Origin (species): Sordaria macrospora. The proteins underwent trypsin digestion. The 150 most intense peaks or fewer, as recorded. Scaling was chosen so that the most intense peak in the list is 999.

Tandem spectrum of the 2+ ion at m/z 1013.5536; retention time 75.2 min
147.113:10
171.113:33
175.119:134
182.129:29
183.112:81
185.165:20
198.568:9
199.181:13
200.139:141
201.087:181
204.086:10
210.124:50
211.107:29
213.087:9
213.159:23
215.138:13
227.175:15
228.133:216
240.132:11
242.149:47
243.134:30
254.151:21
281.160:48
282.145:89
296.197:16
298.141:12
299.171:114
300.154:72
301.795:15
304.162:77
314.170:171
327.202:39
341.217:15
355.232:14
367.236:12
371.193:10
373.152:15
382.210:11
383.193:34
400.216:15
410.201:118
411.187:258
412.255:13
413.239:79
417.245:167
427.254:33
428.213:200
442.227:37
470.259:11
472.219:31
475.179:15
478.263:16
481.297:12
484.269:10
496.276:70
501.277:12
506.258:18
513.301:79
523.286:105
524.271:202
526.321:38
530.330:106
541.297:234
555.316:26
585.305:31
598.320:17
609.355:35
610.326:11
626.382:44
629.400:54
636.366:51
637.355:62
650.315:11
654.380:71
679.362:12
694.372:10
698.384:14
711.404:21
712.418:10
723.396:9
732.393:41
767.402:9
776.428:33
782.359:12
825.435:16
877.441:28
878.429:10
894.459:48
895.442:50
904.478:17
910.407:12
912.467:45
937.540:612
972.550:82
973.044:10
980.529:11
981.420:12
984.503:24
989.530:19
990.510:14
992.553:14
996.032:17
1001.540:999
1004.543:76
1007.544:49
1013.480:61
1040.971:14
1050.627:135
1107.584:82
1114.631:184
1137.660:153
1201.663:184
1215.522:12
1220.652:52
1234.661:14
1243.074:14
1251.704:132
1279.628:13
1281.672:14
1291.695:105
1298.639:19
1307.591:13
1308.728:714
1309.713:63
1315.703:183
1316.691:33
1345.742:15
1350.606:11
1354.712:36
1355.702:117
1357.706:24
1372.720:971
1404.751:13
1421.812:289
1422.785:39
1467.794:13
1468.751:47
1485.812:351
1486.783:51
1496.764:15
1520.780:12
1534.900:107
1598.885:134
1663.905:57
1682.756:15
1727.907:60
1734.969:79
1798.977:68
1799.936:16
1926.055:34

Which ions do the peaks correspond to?
171.113 = VA internal, 175.119 = y1, 185.165 = VI-CO internal, 199.181 = LI-CO internal, 200.139 = a2, 201.087 = AE internal, 210.124 = b2-H2O, 211.107 = b2-NH3, 213.159 = VI internal, 215.138 = EL-CO internal, 227.175 = LI internal, 228.133 = b2, 243.134 = EL internal, 281.160 = b3-H2O, 282.145 = b3-NH3, 299.171 = b3, 300.154 = VAE internal, 304.162 = y2, 314.170 = AEL internal, 373.152 = PQM[+15.9949] internal, 400.216 = y3-NH3, 410.201 = b4-H2O, 411.187 = b4-NH3, 413.239 = VAEL internal, 417.245 = y3, 427.254 = AELI internal, 428.213 = b4, 472.219 = PQM[+15.9949]V internal, 513.301 = y4-NH3, 523.286 = b5-H2O, 524.271 = b5-NH3, 530.330 = y4, 541.297 = b5, 585.305 = PQM[+15.9949]VI internal, 626.382 = a6, 629.400 = y5, 636.366 = b6-H2O, 637.355 = b6-NH3, 654.380 = b6, 694.372 = b7-NH3, 698.384 = PQM[+15.9949]VIL internal, 711.404 = b7, 776.428 = y6, 825.435 = b8, 894.459 = b9-H2O, 895.442 = b9-NH3, 904.478 = y7, 912.467 = b9, 937.540 = y8-CH4SO, 984.503 = y8-NH3, 1001.540 = y8, 1004.543 = p-H2O++, 1007.544 = b10-H2O, 1050.627 = y9-CH4SO, 1114.631 = y9, 1137.660 = y10-CH4SO, 1201.663 = y10, 1251.704 = y11-CH4SO, 1308.728 = y12-CH4SO, 1315.703 = y11, 1354.712 = y12-H2O, 1355.702 = y12-NH3, 1372.720 = y12, 1421.812 = y13-CH4SO, 1467.794 = y13-H2O, 1485.812 = y13, 1496.764 = b14, 1534.900 = y14-CH4SO, 1598.885 = y14, 1727.907 = y15, 1734.969 = y16-CH4SO, 1798.977 = y16

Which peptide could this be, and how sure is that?
1) QVAELIGNSLPQM[+15.9949]VILER 99%
Likely interfering peptide: LNVVEFEKDDDTNYHIDFITAASNLR/3 at m/z 1013.83, with 327.202 = b3, 555.316 = b5, 732.393 = y7, 992.553 = y9, 1107.584 = y10, 1220.652 = y11, 1520.780 = y13, 1682.756 = b14